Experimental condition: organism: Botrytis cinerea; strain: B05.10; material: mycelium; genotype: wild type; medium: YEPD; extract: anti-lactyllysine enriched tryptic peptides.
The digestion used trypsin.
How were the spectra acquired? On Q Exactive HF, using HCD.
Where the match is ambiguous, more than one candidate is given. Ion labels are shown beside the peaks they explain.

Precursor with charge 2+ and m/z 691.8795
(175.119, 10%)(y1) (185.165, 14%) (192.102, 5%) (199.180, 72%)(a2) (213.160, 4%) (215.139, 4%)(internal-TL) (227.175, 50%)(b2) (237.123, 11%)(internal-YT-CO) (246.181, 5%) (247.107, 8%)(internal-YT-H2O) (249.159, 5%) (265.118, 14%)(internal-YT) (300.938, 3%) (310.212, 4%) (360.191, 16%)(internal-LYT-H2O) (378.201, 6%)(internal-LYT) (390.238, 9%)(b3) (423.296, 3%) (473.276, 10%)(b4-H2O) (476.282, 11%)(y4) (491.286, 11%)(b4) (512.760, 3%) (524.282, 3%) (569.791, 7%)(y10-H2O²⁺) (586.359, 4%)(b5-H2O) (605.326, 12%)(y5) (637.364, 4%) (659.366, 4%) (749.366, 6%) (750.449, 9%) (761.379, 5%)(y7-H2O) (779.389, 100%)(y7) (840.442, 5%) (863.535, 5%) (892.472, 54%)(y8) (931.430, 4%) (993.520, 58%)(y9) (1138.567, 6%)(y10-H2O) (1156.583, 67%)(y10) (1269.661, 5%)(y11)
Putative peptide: LLYTLSSESTIR (confidence 99%)
Modified residues: none
Calculated mass: 1381.7453 Da
Precursor error: -0.6 ppm
Bonds covered: 8 of 11
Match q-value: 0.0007
Measured neutral mass: 1381.744 Da